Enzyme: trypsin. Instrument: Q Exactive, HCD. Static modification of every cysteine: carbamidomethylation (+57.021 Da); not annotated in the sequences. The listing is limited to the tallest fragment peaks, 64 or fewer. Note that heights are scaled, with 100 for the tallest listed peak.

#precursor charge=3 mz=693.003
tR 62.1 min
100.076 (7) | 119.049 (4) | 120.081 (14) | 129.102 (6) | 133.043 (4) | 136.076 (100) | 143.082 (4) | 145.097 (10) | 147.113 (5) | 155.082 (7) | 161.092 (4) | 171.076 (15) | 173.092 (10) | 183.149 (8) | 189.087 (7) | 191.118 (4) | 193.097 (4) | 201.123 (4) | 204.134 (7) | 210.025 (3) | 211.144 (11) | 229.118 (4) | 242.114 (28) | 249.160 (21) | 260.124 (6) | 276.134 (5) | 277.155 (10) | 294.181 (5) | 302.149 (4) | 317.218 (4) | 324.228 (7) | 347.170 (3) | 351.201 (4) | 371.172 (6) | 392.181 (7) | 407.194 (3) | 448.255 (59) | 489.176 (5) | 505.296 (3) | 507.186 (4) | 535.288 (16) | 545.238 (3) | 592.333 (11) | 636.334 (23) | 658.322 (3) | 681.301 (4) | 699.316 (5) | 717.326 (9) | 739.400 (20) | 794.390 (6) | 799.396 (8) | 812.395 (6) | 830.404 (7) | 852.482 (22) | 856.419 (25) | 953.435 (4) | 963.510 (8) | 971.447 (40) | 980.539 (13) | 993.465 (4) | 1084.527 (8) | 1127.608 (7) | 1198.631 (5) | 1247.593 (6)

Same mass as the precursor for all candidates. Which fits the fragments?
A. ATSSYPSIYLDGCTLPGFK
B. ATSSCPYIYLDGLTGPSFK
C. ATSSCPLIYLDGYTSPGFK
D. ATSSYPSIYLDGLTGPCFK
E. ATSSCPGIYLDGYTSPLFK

C fits best. Ion types: b and y; matched: 6 for A, 7 for B, 17 for C, 5 for D and 6 for E.

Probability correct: 99%
Identified fragments: y1 = 147.113; y2 = 294.181; y3 = 351.201; y4 = 448.255; y5 = 535.288; y6 = 636.334; y7 = 799.396; y8 = 856.419; y9 = 971.447; y10 = 1084.527; y11 = 1247.593; b2 = 173.092; b3 = 260.124; b5 = 507.186; b7 = 717.326; b8 = 830.404; b9 = 993.465; y1-H2O = 129.102; y2-NH3 = 277.155; y9-H2O = 953.435; b2-H2O = 155.082; b3-H2O = 242.114; b5-H2O = 489.176; b7-H2O = 699.316; b8-H2O = 812.395; a2 = 145.097; internal-TS-CO = 161.092; internal-TS-H2O = 171.076; internal-PL-CO = 183.149; internal-TS = 189.087; internal-LD-CO = 201.123; internal-PL = 211.144; internal-LD = 229.118; internal-PGF = 302.149; internal-PLI = 324.228; internal-CPL = 371.172; internal-YLD = 392.181; Imm-F = 120.081; Imm-C(cam) = 133.043; Imm-Y = 136.076